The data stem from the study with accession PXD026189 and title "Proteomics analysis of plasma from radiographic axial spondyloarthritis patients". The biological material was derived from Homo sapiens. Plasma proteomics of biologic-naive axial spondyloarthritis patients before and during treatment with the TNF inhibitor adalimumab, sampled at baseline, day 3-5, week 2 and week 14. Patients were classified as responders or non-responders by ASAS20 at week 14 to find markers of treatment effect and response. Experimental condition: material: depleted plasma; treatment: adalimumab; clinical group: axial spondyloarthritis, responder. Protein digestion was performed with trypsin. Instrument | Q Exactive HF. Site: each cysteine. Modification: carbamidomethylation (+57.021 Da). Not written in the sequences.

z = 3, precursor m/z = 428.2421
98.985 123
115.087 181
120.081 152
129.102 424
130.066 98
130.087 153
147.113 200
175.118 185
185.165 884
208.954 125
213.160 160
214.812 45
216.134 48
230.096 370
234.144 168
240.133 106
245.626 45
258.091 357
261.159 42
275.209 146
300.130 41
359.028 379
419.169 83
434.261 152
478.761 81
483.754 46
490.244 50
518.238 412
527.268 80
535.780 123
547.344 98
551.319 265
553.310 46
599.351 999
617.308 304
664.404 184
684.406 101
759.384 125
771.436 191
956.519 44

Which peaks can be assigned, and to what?
147.113 y1 +K, 234.144 y2 +S, 434.261 y4 +SL, 547.344 y5 +I, 684.406 y6 +H, 771.436 y7 +S, 956.519 y9 +GQ, 478.761 y9^2+, 535.780 y10^2+ +N, 213.160 b2 +LV, 129.102 y1-H2O, 130.087 y1-NH3, 216.134 y2-H2O, 527.268 y10-NH3^2+, 185.165 a2, 300.130 int. NGQ

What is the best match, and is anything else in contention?
LVNGQSHISLSK, probability 99%
Probable co-eluting peptide: M[Oxidation]RDVVLFEKK, charge 3, m/z 427.57; its peaks: 275.209 y2, 419.169 b3, 518.238 b4, 551.319 y4, 617.308 b5, 664.404 y5